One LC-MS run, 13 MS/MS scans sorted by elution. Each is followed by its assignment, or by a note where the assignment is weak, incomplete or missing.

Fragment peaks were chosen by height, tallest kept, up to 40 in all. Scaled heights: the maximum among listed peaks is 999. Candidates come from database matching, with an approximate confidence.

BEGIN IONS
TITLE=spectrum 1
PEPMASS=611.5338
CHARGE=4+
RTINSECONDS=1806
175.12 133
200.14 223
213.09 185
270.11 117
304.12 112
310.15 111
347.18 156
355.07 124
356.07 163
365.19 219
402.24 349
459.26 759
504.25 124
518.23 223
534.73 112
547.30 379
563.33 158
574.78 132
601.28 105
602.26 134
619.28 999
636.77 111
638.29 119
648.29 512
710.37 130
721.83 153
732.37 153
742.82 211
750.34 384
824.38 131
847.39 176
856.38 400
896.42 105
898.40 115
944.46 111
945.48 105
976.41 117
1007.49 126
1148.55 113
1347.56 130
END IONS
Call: NIHGDTPYHIM[+15.9949]FGPDIC[+57.0215]GPGTK
ID confidence: 0.99
Other possibilities: none found
Mods: oxidation on M11 and carbamidomethylation on C17
Mass error: -1.5 ppm
Bond coverage: 13 of 21
Fragment annotation: 402.24 [y4+]; 459.26 [y5+]; 619.28 [y6+]; 310.15 [y6++]; 732.37 [y7+]; 847.39 [y8+]; 944.46 [y9+]; 365.19 [b3+]; 638.29 [b6+]; 898.40 [b8+]; 518.23 [b9++]; 1148.55 [b10+]; 574.78 [b10++]; 648.29 [b11++]; 721.83 [b12++]; 750.34 [b13++]; 856.38 [b15++]; 601.28 [y6-H2O+]; 602.26 [y6-NH3+]; 347.18 [b3-H2O+]; 200.14 [a2+]; 213.09 [int. PD]; 270.11 [int. GPD]

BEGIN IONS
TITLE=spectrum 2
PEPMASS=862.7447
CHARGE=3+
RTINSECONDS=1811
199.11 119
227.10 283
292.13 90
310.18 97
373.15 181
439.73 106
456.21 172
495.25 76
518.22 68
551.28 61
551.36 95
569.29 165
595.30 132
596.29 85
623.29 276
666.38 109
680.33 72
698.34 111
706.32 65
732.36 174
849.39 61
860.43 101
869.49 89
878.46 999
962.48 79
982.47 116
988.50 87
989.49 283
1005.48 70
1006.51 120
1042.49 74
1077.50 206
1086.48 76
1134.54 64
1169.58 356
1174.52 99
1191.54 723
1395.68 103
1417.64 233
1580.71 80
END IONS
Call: GEWIHPEIDNPEYQPDDKLYK
ID confidence: 0.99
Other possibilities: none found
Mods: none
Mass error: +1.9 ppm
Bond coverage: 12 of 20
Fragment annotation: 310.18 [y2+]; 551.36 [y4+]; 666.38 [y5+]; 878.46 [y7+]; 439.73 [y7++]; 1006.51 [y8+]; 1169.58 [y9+]; 1395.68 [y11+]; 698.34 [y11++]; 982.47 [y16++]; 373.15 [b3+]; 623.29 [b5+]; 849.39 [b7+]; 962.48 [b8+]; 1077.50 [b9+]; 1191.54 [b10+]; 1417.64 [b12+]; 1580.71 [b13+]; 988.50 [y8-H2O+]; 989.49 [y8-NH3+]; 495.25 [y8-NH3++]; 1042.49 [y17-NH3++]; 1174.52 [b10-NH3+]; 595.30 [a5+]; 199.11 [int. PE-CO]; 227.10 [int. PE]; 292.13 [int. YQ]; 456.21 [int. PDDK]; 518.22 [int. PEYQ]; 569.29 [int. PDDKL]; 732.36 [int. PDDKLY]

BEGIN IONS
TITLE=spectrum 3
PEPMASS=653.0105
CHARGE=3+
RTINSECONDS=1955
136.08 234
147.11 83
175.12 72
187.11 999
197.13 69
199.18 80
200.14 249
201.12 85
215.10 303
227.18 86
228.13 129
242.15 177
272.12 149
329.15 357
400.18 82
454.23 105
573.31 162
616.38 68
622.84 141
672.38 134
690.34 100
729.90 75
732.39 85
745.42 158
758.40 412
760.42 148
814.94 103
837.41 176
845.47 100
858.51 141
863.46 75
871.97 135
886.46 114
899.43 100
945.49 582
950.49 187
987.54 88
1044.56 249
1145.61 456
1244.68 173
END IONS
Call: DVNLGDVVTVGQC[+57.0215]RPLSK
ID confidence: 0.99
Other possibilities: none found
Mods: carbamidomethylation on C13
Mass error: -0.1 ppm
Bond coverage: 9 of 17
Fragment annotation: 147.11 [y1+]; 945.49 [y8+]; 1044.56 [y9+]; 1145.61 [y10+]; 573.31 [y10++]; 1244.68 [y11+]; 622.84 [y11++]; 672.38 [y12++]; 758.40 [y14++]; 814.94 [y15++]; 871.97 [y16++]; 215.10 [b2+]; 329.15 [b3+]; 863.46 [y16-NH3++]; 187.11 [a2+]; 200.14 [int. NL-CO]; 201.12 [int. VT]; 228.13 [int. NL]; 272.12 [int. GDV]; 400.18 [int. NLGD]

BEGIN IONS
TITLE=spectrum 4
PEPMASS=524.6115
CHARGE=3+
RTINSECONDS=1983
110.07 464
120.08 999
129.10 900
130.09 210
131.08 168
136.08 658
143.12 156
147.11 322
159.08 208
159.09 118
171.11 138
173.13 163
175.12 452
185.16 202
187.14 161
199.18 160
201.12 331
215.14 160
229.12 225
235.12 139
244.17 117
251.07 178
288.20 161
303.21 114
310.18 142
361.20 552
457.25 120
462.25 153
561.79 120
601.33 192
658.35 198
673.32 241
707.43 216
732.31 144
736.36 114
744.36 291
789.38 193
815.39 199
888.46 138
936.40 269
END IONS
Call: IKIGMDVAASEFYK
ID confidence: 0.99
Other possibilities: none found
Mods: none
Mass error: +3.9 ppm
Bond coverage: 7 of 13
Fragment annotation: 147.11 [y1+]; 310.18 [y2+]; 457.25 [y3+]; 673.32 [y5+]; 744.36 [y6+]; 815.39 [y7+]; 658.35 [b6+]; 129.10 [y1-H2O+]; 130.09 [y1-NH3+]; 120.08 [immonium F]; 136.08 [immonium Y]

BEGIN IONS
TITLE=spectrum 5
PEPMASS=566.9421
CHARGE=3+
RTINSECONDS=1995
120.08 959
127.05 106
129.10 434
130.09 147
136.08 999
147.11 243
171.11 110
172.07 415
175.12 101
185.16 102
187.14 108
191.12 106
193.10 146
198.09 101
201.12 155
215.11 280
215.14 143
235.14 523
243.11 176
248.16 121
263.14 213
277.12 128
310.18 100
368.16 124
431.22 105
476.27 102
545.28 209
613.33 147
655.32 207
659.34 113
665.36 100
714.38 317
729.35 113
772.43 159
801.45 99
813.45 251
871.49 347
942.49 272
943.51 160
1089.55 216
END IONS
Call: GGGAFGYFEVTHDITK
ID confidence: 0.99
Other possibilities: none found
Mods: none
Mass error: -0.3 ppm
Bond coverage: 11 of 15
Fragment annotation: 147.11 [y1+]; 248.16 [y2+]; 476.27 [y4+]; 613.33 [y5+]; 714.38 [y6+]; 813.45 [y7+]; 942.49 [y8+]; 1089.55 [y9+]; 545.28 [y9++]; 655.32 [y11++]; 172.07 [b3+]; 243.11 [b4+]; 129.10 [y1-H2O+]; 130.09 [y1-NH3+]; 215.11 [a4+]; 187.14 [int. IT-CO]; 201.12 [int. VT]; 215.14 [int. IT]; 277.12 [int. FE]; 368.16 [int. FGY]; 120.08 [immonium F]; 136.08 [immonium Y]

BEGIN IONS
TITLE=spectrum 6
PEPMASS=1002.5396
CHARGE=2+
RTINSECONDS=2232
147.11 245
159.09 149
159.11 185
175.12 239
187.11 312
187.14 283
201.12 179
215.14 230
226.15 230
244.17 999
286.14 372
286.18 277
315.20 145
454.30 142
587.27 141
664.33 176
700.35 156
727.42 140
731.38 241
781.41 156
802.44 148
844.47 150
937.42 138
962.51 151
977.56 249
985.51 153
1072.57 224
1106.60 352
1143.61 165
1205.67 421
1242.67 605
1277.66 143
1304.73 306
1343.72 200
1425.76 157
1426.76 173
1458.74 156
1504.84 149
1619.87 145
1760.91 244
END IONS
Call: GLDVDSLVVEHIQVNAAPK
ID confidence: 0.99
Other possibilities: none found
Mods: none
Mass error: -2.0 ppm
Bond coverage: 12 of 18
Fragment annotation: 147.11 [y1+]; 244.17 [y2+]; 315.20 [y3+]; 727.42 [y7+]; 977.56 [y9+]; 1106.60 [y10+]; 1205.67 [y11+]; 1304.73 [y12+]; 1504.84 [y14+]; 1619.87 [y15+]; 286.14 [b3+]; 587.27 [b6+]; 700.35 [b7+]; 1277.66 [b12+]; 1760.91 [b17+]; 226.15 [y2-H2O+]; 781.41 [b8-H2O+]; 201.12 [int. SL]

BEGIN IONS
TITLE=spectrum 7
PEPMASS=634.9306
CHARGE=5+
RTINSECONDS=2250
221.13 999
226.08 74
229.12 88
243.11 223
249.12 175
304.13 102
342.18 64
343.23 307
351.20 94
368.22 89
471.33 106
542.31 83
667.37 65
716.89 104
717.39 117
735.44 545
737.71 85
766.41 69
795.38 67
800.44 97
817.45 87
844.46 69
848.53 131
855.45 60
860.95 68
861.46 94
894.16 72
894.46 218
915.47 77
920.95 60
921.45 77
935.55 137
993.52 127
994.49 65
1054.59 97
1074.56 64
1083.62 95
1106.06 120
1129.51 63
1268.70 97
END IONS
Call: TFNQVEIKPEM[+15.9949]VGHYLGEFSITYKPVK
ID confidence: 0.90
Other possibilities: none found
Mods: oxidation on M11
Mass error: +0.3 ppm
Bond coverage: 8 of 26
Fragment annotation: 343.23 [y3+]; 471.33 [y4+]; 735.44 [y6+]; 368.22 [y6++]; 848.53 [y7+]; 935.55 [y8+]; 1268.70 [y11+]; 1106.06 [y19++]; 737.71 [y19+++]; 249.12 [b2+]; 860.95 [y15-H2O++]; 861.46 [y15-NH3++]; 221.13 [a2+]; 229.12 [int. VE]; 243.11 [int. NQ]; 342.18 [int. NQV]

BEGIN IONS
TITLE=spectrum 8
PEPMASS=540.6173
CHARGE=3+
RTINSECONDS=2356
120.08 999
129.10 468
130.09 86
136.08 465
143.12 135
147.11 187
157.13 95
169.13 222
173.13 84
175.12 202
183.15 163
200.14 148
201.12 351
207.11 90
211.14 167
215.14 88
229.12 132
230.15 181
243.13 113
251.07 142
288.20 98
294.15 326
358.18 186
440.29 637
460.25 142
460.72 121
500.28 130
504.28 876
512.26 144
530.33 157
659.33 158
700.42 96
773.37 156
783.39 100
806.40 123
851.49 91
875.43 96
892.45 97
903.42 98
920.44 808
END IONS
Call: FGGLHFFNPVPLM[+15.9949]K
ID confidence: 0.99
Other possibilities: none found
Mods: oxidation on M13
Mass error: -1.8 ppm
Bond coverage: 7 of 13
Fragment annotation: 147.11 [y1+]; 294.15 [y2+]; 504.28 [y4+]; 512.26 [b5+]; 659.33 [b6+]; 806.40 [b7+]; 920.44 [b8+]; 460.72 [b8++]; 129.10 [y1-H2O+]; 130.09 [y1-NH3+]; 230.15 [y2-CH4SO+]; 440.29 [y4-CH4SO+]; 903.42 [b8-NH3+]; 892.45 [a8+]; 183.15 [int. PL-CO]; 211.14 [int. PL]; 358.18 [int. PLM[+15.9949]]; 120.08 [immonium F]

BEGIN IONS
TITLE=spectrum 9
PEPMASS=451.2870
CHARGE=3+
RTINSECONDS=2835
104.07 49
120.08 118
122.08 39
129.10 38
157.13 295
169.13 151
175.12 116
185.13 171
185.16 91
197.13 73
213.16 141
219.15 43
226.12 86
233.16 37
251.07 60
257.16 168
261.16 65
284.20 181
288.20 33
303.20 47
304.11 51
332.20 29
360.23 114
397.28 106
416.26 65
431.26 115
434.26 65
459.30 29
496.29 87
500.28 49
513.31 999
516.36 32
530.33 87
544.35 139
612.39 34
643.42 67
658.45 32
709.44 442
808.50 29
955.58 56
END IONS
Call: AIVIFVPVPQIR
ID confidence: 0.99
Other possibilities: none found
Mods: none
Mass error: +0.3 ppm
Bond coverage: 10 of 11
Fragment annotation: 175.12 [y1+]; 288.20 [y2+]; 416.26 [y3+]; 513.31 [y4+]; 257.16 [y4++]; 612.39 [y5+]; 709.44 [y6+]; 808.50 [y7+]; 955.58 [y8+]; 185.13 [b2+]; 284.20 [b3+]; 397.28 [b4+]; 544.35 [b5+]; 643.42 [b6+]; 496.29 [y4-NH3+]; 157.13 [a2+]; 516.36 [a5+]; 169.13 [int. VP-CO]; 185.16 [int. IV-CO]; 197.13 [int. VP]; 213.16 [int. IV]; 226.12 [int. PQ]; 233.16 [int. IF-CO]; 261.16 [int. IF]; 360.23 [int. VIF]; 459.30 [int. VIFV]; 120.08 [immonium F]

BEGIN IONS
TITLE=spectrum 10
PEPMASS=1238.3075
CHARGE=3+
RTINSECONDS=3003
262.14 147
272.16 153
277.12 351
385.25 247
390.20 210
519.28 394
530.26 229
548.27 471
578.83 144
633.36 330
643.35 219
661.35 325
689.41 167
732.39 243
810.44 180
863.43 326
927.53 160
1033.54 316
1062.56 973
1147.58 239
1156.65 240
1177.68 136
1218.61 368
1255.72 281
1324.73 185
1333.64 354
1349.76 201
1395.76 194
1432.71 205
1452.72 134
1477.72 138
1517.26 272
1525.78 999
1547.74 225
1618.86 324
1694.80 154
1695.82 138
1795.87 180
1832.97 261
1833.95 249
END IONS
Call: FELTGIP[+15.9949]PAPRGVPQIEVTFDVDANGIMNVSAVDK
ID confidence: 0.25
Other possibilities: FELTGIPP[+15.9949]APRGVPQIEVTFDVDANGIMNVSAVDK 0.25; FELTGIPPAP[+15.9949]RGVPQIEVTFDVDANGIMNVSAVDK 0.25; FELTGIPPAPRGVP[+15.9949]QIEVTFDVDANGIMNVSAVDK 0.20
Positional isomers that this scan does not fully resolve.
Fragment annotation for the leading candidate: 262.14 [y2+]; 519.28 [y5+]; 732.39 [y7+]; 863.43 [y8+]; 1033.54 [y10+]; 1147.58 [y11+]; 1218.61 [y12+]; 1333.64 [y13+]; 1432.71 [y14+]; 1547.74 [y15+]; 1694.80 [y16+]; 1795.87 [y17+]; 277.12 [b2+]; 390.20 [b3+]; 548.27 [b5+]; 661.35 [b6+]; 530.26 [b5-H2O+]; 643.35 [b6-H2O+]; 633.36 [a6+]

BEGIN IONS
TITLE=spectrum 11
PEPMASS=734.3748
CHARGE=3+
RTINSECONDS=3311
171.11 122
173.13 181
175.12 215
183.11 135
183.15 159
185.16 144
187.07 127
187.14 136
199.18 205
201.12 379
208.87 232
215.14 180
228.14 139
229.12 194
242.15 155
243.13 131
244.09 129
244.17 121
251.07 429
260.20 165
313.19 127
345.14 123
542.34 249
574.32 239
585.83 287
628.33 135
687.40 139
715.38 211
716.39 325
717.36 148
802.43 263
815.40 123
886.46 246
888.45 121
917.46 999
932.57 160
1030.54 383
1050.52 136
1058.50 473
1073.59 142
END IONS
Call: LSVGLEDTQDLIDDLDQALK
ID confidence: 0.90
Other possibilities: none found
Mods: none
Mass error: -3.9 ppm
Bond coverage: 8 of 19
Fragment annotation: 260.20 [y2+]; 574.32 [y5+]; 687.40 [y6+]; 802.43 [y7+]; 917.46 [y8+]; 1030.54 [y9+]; 201.12 [b2+]; 1058.50 [b10+]; 183.11 [b2-H2O+]; 173.13 [a2+]; 313.19 [int. QAL]; 345.14 [int. DTQ]

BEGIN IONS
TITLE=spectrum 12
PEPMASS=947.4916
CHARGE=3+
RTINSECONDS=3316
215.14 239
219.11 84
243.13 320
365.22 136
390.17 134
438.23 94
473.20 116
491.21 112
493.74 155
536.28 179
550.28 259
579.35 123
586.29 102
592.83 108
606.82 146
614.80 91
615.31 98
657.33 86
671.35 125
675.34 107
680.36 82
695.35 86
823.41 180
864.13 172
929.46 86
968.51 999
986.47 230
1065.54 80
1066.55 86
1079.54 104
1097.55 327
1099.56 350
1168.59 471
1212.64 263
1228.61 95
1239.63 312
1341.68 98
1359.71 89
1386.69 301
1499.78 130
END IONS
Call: IEPPDKAWQYLLFAAEPYETIAFK
ID confidence: 0.99
Other possibilities: none found
Mods: none
Mass error: +2.0 ppm
Bond coverage: 12 of 23
Fragment annotation: 365.22 [y3+]; 579.35 [y5+]; 968.51 [y8+]; 1097.55 [y9+]; 1168.59 [y10+]; 1239.63 [y11+]; 1386.69 [y12+]; 1499.78 [y13+]; 243.13 [b2+]; 680.36 [b6+]; 1065.54 [b9+]; 1228.61 [b10+]; 614.80 [b10++]; 1341.68 [b11+]; 671.35 [b11++]; 1079.54 [y9-H2O+]; 215.14 [a2+]; 219.11 [int. FA]; 390.17 [int. EPY]; 438.23 [int. PPDK]; 675.34 [int. PYETIA]; 695.35 [int. PPDKAW]; 615.31 [b10++ M+1]

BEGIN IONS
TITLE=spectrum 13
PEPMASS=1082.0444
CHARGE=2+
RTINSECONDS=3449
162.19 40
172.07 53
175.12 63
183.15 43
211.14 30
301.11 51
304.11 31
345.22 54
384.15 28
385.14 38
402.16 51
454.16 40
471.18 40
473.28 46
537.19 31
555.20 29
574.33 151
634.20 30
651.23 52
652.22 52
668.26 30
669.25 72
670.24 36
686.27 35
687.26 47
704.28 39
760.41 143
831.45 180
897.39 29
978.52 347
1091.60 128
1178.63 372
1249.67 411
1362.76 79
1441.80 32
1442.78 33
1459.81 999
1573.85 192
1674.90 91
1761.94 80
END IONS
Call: GNETSTNPIASIFAWTQGLR
ID confidence: 0.99
Other possibilities: none found
Mods: none
Mass error: -0.6 ppm
Bond coverage: 17 of 19
Fragment annotation: 175.12 [y1+]; 345.22 [y3+]; 473.28 [y4+]; 574.33 [y5+]; 760.41 [y6+]; 831.45 [y7+]; 978.52 [y8+]; 1091.60 [y9+]; 1178.63 [y10+]; 1249.67 [y11+]; 1362.76 [y12+]; 1459.81 [y13+]; 1573.85 [y14+]; 1674.90 [y15+]; 1761.94 [y16+]; 172.07 [b2+]; 301.11 [b3+]; 402.16 [b4+]; 704.28 [b7+]; 1441.80 [y13-H2O+]; 1442.78 [y13-NH3+]; 384.15 [b4-H2O+]; 385.14 [b4-NH3+]; 471.18 [b5-H2O+]; 687.26 [b7-NH3+]; 897.39 [b9-NH3+]; 183.15 [int. PI-CO]; 211.14 [int. PI]

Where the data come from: The sample was prepared from Pocillopora acuta. Recorded for this sample: material: whole larvae (pool of 10); time: stage 4 settler. Digestion of the proteins employed trypsin. The spectra come from Q Exactive HF, and fragmentation was by HCD.